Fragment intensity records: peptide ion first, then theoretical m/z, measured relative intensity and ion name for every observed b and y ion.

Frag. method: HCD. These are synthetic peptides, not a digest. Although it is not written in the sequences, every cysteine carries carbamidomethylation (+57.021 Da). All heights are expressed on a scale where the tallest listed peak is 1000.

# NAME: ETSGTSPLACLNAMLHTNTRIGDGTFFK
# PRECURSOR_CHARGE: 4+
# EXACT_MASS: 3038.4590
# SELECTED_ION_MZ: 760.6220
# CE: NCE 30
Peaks
> 147.113 162 (y1)
> 231.098 162 (b2)
> 294.181 164 (y2)
> 300.163 61 (y5++)
> 441.250 59 (y3)
> 599.319 235 (y5)
> 628.325 55 (y11++)
> 678.849 112 (y12++)
> 679.351 161 (y18+++)
> 732.694 81 (y19+++)
> 747.378 367 (y13++)
> 756.374 321 (y20+++)
> 757.040 173 (b21+++)
> 771.367 66 (y7)
> 794.068 85 (y21+++)
> 803.920 206 (y14++)
> 826.419 1000 (y22+++)
> 844.405 49 (b9)
> 855.430 336 (y23+++)
> 869.441 233 (y15++)
> 884.451 67 (y8)
> 904.959 179 (y16++)
> 961.981 419 (y17++)
> 1018.523 393 (y18++)
> 1040.552 63 (y9)
> 1098.538 424 (y19++)
> 1134.057 472 (y20++)
> 1135.057 440 (b21++)
> 1190.599 126 (y21++)
> 1239.125 171 (y22++)
> 1356.691 72 (y12)
> 1493.750 54 (y13)

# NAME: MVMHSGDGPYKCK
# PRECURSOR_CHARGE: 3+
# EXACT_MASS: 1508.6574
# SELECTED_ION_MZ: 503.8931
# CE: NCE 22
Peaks
> 147.113 45 (y1)
> 231.116 193 (b2)
> 348.181 36 (y5++)
> 362.157 30 (b3)
> 376.692 549 (y6++)
> 462.716 36 (y8++)
> 506.232 105 (y9++)
> 574.761 305 (y10++)
> 598.302 26 (y4)
> 640.282 1000 (y11++)
> 689.816 310 (y12++)
> 752.376 22 (y6)
> 758.296 246 (b7)
> 815.317 22 (b8)

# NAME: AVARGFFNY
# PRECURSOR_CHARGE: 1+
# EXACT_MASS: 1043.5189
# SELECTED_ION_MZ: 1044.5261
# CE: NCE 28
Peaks
> 171.113 123 (b2)
> 296.124 136 (y2)
> 398.251 1000 (b4)
> 443.193 107 (y3)
> 749.409 177 (b7)
> 803.383 193 (y6)
> 863.452 739 (b8)

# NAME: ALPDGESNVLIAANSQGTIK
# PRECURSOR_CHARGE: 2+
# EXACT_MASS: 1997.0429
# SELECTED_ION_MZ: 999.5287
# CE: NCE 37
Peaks
> 147.113 198 (y1)
> 185.128 126 (b2)
> 260.197 124 (y2)
> 361.245 92 (y3)
> 418.266 437 (y4)
> 546.325 178 (y5)
> 633.357 361 (y6)
> 747.400 359 (y7)
> 801.428 63 (y16++)
> 818.437 522 (y8)
> 883.416 84 (b9)
> 889.474 1000 (y9)
> 1002.558 583 (y10)
> 1115.642 545 (y11)
> 1214.710 165 (y12)
> 1328.753 61 (y13)
> 1415.785 98 (y14)

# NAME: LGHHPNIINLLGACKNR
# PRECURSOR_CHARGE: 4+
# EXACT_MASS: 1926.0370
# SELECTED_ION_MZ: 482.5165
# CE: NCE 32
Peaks
> 171.113 35 (b2)
> 175.119 45 (y1)
> 289.162 58 (y2)
> 308.172 123 (b3)
> 324.666 49 (y5++)
> 328.667 251 (b6++)
> 353.177 150 (y6++)
> 385.209 203 (b7++)
> 409.719 209 (y7++)
> 441.751 90 (b8++)
> 445.231 192 (b4)
> 466.261 92 (y8++)
> 494.945 70 (y13+++)
> 498.772 400 (b9++)
> 523.282 276 (y9++)
> 540.631 47 (y14+++)
> 555.314 112 (b10++)
> 577.287 184 (y4)
> 579.824 146 (y10++)
> 586.318 22 (y15+++)
> 605.325 79 (y16+++)
> 636.366 65 (y11++)
> 648.325 111 (y5)
> 656.326 180 (b6)
> 693.388 67 (y12++)
> 705.346 1000 (y6)
> 741.914 165 (y13++)
> 769.410 164 (b7)
> 810.444 45 (y14++)
> 818.430 318 (y7)
> 882.494 33 (b8)
> 931.514 61 (y8)
> 996.537 100 (b9)
> 1045.557 80 (y9)
> 1109.621 12 (b10)
> 1158.641 10 (y10)

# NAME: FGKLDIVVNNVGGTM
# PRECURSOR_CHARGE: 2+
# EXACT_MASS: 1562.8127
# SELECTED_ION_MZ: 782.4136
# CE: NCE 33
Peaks
> 150.058 712 (y1)
> 205.097 54 (b2)
> 251.106 772 (y2)
> 308.127 61 (y3)
> 333.192 245 (b3)
> 365.149 72 (y4)
> 387.231 68 (b7++)
> 436.766 48 (b8++)
> 446.276 406 (b4)
> 464.217 204 (y5)
> 493.787 107 (b9++)
> 550.809 307 (b10++)
> 561.303 645 (b5)
> 578.260 69 (y6)
> 600.343 120 (b11++)
> 674.387 758 (b6)
> 692.303 104 (y7)
> 773.456 1000 (b7)
> 791.372 66 (y8)
> 872.524 635 (b8)
> 986.567 254 (b9)
> 1100.610 385 (b10)
> 1199.678 211 (b11)
> 1256.700 70 (b12)
> 1313.721 60 (b13)

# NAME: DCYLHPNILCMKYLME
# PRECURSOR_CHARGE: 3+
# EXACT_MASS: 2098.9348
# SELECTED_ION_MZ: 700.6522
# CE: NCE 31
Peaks
> 148.060 1000 (y1)
> 276.065 705 (b2)
> 279.101 526 (y2)
> 392.185 27 (y3)
> 439.128 301 (b3)
> 450.687 175 (b7++)
> 487.711 17 (y7++)
> 507.229 108 (b8++)
> 552.212 130 (b4)
> 555.248 79 (y4)
> 563.771 40 (b9++)
> 643.786 30 (b10++)
> 683.343 225 (y5)
> 689.271 601 (b5)
> 706.343 50 (y11++)
> 773.354 26 (b12++)
> 774.872 81 (y12++)
> 786.324 19 (b6)
> 814.384 181 (y6)
> 854.886 152 (b13++)
> 900.367 375 (b7)
> 911.428 92 (b14++)
> 912.946 85 (y14++)
> 974.414 306 (y7)
> 1013.451 556 (b8)
> 1087.498 62 (y8)
> 1126.535 210 (b9)
> 1200.583 13 (y9)
> 1286.566 106 (b10)
> 1314.625 18 (y10)
> 1411.678 76 (y11)
> 1417.606 92 (b11)
> 1545.701 13 (b12)